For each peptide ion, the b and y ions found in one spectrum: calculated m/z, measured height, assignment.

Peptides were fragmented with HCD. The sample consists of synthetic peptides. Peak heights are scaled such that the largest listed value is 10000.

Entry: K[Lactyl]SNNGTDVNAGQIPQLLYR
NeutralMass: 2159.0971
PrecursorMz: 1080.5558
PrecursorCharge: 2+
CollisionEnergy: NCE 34
m_z: [175.119,288.155,338.182,789.462,1087.626,1158.663,1272.706]
i: [6471,1695,2069,10000,2875,2739,3789]
ann: ["y1","b2","y2","y6","y9","y10","y11"]

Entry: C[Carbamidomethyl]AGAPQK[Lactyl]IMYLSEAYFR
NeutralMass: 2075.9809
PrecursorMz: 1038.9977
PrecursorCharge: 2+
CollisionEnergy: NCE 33
m_z: [175.119,289.096,322.187,485.251,556.288,685.330,772.362,859.435,885.446,1048.510,1179.550,1292.634,1492.750,1620.809,1717.862,1845.920]
i: [2534,2028,669,1078,2482,1323,3101,1639,3052,4031,10000,7412,3564,1355,8179,629]
ann: ["y1","b3","y2","y3","y4","y5","y6","y13 2+","y7","y8","y9","y10","y11","y12","y13","y15"]

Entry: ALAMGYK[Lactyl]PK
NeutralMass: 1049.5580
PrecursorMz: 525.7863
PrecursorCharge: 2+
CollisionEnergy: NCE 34
m_z: [147.113,185.128,244.166,256.166,387.206,398.207,404.207,433.726,444.228,444.282,607.345,664.366,795.407,866.444,904.460,979.528]
i: [1045,10000,6841,4365,89,405,79,121,85,2964,1154,9131,6104,9829,111,241]
ann: ["y1","b2","y2","b3","b4","y6 2+","b7 2+","y7 2+","b5","y3","y4","y5","y6","y7","b8","y8"]

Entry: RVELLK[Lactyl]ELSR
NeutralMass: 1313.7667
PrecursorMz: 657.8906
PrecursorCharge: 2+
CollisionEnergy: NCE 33
m_z: [175.119,262.151,375.235,385.219,406.255,498.303,504.278,570.835,611.388,704.394,811.504,817.478,930.562,940.546,1053.630,1059.604,1140.662,1158.673]
i: [10000,1122,3569,2484,900,759,638,526,2859,1600,2163,1542,3079,6460,1743,2710,2771,5435]
ann: ["y1","y2","y3","b3","b6 2+","b4","y4","b9 2+","b5","y5","b6","y6","y7","b7","b8","y8","b9","y9"]

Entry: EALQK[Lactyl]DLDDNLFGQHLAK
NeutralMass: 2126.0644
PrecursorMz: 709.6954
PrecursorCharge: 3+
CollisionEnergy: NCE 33
m_z: [147.113,201.087,218.150,314.171,331.234,400.724,442.230,468.293,642.346,653.373,685.857,743.370,757.373,800.441,843.428,913.525,985.484,1027.568,1142.595,1257.622,1370.706,1485.733]
i: [3347,4243,2338,649,1335,1351,570,2101,399,5605,479,882,856,10000,1349,1987,3374,1466,1366,1926,762,670]
ann: ["y1","b2","y2","b3","y3","y7 2+","b4","y4","b5","y6","y12 2+","y13 2+","b6","y7","y14 2+","y8","b8","y9","y10","y11","y12","y13"]

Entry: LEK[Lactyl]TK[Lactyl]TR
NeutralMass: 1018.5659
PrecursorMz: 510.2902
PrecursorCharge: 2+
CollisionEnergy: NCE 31
m_z: [175.119,243.134,276.167,289.169,389.227,443.250,453.748,476.283,544.298,577.330,744.414,777.446,906.489]
i: [1539,3420,2133,136,2507,1482,536,2673,172,8262,30,10000,3628]
ann: ["y1","b2","y2","y4 2+","y5 2+","b3","y6 2+","y3","b4","y4","b5","y5","y6"]

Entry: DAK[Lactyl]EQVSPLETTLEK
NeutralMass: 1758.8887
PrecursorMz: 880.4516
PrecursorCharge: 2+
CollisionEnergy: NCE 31
m_z: [147.113,187.071,276.155,387.187,389.239,490.287,509.277,516.230,591.335,686.336,720.377,743.357,787.420,830.389,833.461,930.514,1017.546,1116.615,1244.673,1373.716]
i: [1810,832,1215,10000,193,575,399,2898,584,83,471,536,343,109,228,1213,2102,811,804,671]
ann: ["y1","b2","y2","b3","y3","y4","y9 2+","b4","y5","b12 2+","y6","b6","y13 2+","b7","y7","y8","y9","y10","y11","y12"]

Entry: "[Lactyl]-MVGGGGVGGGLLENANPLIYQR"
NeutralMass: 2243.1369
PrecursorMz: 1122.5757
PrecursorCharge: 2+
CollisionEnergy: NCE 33
m_z: [175.119,204.069,303.137,303.178,360.159,417.180,466.241,474.202,531.223,579.325,630.292,687.313,744.334,789.462,801.356,903.505,974.542,1088.585,1217.627,1330.711,1341.647,1443.795,1500.817,1557.838,1614.860]
i: [3560,675,3032,1952,2568,2505,10000,4941,6504,1859,2969,1121,485,6582,1099,2083,1160,2656,2747,2144,431,472,792,812,2627]
ann: ["y1","b1","b2","y2","b3","b4","y3","b5","b6","y4","b7","b8","b9","y6","b10","y7","y8","y9","y10","y11","b15","y12","y13","y14","y15"]

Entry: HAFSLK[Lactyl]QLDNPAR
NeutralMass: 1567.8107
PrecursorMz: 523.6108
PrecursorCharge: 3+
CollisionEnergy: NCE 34
m_z: [172.108,175.119,209.103,246.156,343.209,356.172,378.706,443.204,457.252,556.288,572.279,685.363,756.404,813.421,884.462,1013.537]
i: [229,5791,5981,512,4670,2610,1013,2321,10000,5059,9580,9131,2971,8296,2467,357]
ann: ["y3 2+","y1","b2","y2","y3","b3","b6 2+","b4","y4","b5","y5","y6","b6","y7","b7","y8"]

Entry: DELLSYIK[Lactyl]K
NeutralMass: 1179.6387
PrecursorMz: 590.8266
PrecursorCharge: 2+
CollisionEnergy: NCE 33
m_z: [147.113,245.077,347.229,358.161,460.313,471.245,623.376,710.408,823.492,936.576]
i: [1638,10000,4568,2769,1830,133,1448,5898,3430,1561]
ann: ["y1","b2","y2","b3","y3","b4","y4","y5","y6","y7"]

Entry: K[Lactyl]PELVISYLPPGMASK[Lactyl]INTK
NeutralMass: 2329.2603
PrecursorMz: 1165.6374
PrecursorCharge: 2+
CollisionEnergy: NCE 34
m_z: [147.113,298.176,362.203,427.219,540.303,639.371,675.404,752.455,762.436,1021.535,1118.587,1215.640,1328.724]
i: [1187,3008,773,3652,2852,2917,767,1613,886,920,1748,10000,1299]
ann: ["y1","b2","y3","b3","b4","b5","y5","b6","y6","y9","y10","y11","y12"]

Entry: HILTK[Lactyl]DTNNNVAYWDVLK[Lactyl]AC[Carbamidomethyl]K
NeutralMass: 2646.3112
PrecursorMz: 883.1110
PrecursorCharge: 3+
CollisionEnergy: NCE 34
m_z: [147.113,189.594,251.150,465.282,1322.670]
i: [7808,3164,9712,10000,3296]
ann: ["y1","y3 2+","b2","b4","b11"]

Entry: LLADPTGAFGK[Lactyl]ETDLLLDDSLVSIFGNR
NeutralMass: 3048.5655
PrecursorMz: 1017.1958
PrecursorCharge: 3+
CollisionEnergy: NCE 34
m_z: [175.119,227.175,289.162,346.183,413.239,493.252,606.336,668.349,668.361,693.368,739.398,792.436,886.467,905.520,914.491,943.488,992.552,1107.579,1143.604,1222.606,1335.690,1376.687,1448.774,1488.722]
i: [5688,4861,1189,3381,2307,5430,2268,1312,1312,10000,3462,8530,1818,2479,1277,1191,4197,3293,1597,9448,5410,1418,1697,2981]
ann: ["y1","b2","y2","y3","b4","y4","y5","y12 2+","b7","y6","b8","y7","b9","y8","b17 2+","b10","y9","y10","b11","y11","y12","y25 2+","y13","b14"]